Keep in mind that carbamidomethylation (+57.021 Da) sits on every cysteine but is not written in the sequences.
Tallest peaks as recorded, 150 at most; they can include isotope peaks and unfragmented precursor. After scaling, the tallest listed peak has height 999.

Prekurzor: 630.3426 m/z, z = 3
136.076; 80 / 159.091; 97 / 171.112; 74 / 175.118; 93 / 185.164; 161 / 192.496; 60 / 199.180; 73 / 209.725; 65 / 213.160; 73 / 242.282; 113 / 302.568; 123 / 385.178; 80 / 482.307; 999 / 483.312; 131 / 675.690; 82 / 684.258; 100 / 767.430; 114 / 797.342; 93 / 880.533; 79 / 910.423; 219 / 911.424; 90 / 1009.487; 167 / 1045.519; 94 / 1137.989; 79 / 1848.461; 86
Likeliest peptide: NDDTHTLIVLGLDPPLR (high)
Mods: none
Calculated mass: 1888.0054 Da
Bonds covered: 7 of 16
Protein: FACT complex subunit POB3 (ASPBRDRAFT_175437, A0A1L9UL43)
What each peak is:
175.118 y1
482.307 y4
767.430 y7
880.533 y8
684.258 b6
797.342 b7
910.423 b8
1009.487 b9
171.112 int(LG)
185.164 int(IV-CO)
213.160 int(IV)
483.312 y4 13C
911.424 b8 13C

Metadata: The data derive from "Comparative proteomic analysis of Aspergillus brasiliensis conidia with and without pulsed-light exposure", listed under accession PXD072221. Sample: Aspergillus brasiliensis CBS 101740. Proteins briefly migrated in SDS-PAGE, excised as a single band, cysteines alkylated, trypsin digested; label-free LC-MS/MS on a Q Exactive HF. Conditions of this sample: strain: CBS 101740; material: conidia; treatment: untreated control; dose: 0 J/cm2. Proteins were cut into peptides with trypsin. Spectrometer: Q Exactive HF.